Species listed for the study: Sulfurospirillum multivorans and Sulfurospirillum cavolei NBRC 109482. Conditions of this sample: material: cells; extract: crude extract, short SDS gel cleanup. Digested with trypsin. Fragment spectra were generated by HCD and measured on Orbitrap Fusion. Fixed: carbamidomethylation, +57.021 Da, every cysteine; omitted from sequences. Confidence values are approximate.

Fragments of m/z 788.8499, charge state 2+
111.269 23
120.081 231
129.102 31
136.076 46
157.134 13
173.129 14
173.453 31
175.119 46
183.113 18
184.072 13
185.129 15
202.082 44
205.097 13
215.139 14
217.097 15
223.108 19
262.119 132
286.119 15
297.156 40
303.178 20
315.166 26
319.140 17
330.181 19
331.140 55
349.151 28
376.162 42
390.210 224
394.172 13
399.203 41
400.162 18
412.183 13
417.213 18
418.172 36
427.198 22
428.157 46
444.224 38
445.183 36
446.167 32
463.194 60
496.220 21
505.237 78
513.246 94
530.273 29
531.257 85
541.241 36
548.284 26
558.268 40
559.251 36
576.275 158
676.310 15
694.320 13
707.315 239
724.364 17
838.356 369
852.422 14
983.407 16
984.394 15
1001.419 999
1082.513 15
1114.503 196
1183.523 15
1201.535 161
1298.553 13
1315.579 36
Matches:
* GGFNSIYMMADSGAR (confidence 99%)
Mods: none
Formula: C66H101N19O22S2
Theoretical neutral mass: 1575.6810 Da
Cleavages seen: 11 of 14
From protein: DNA-directed RNA polymerase subunit beta' (rpoC, A0AA86AKX5)
Precursor neutral mass: 1575.685 Da
Order not shown by the fragments: G1-F3, G13-A14
Explained peaks: 175.119 y1, 303.178 y3, 390.210 y4, 505.237 y5, 707.315 y7, 838.356 y8, 1114.503 y10, 1201.535 y11, 1315.579 y12, 262.119 b3, 376.162 b4, 463.194 b5, 576.275 b6, 1001.419 b9, 1183.523 y11-H2O, 1298.553 y12-NH3, 445.183 b5-H2O, 446.167 b5-NH3, 558.268 b6-H2O, 559.251 b6-NH3, 983.407 b9-H2O, 984.394 b9-NH3, 548.284 a6, 184.072 int(NS-H2O), 202.082 int(NS), 205.097 int(GF), 297.156 int(NSI-H2O), 315.166 int(NSI), 319.140 int(GFN), 331.140 int(FNS-H2O), 349.151 int(FNS), 120.081 immonium F, 136.076 immonium Y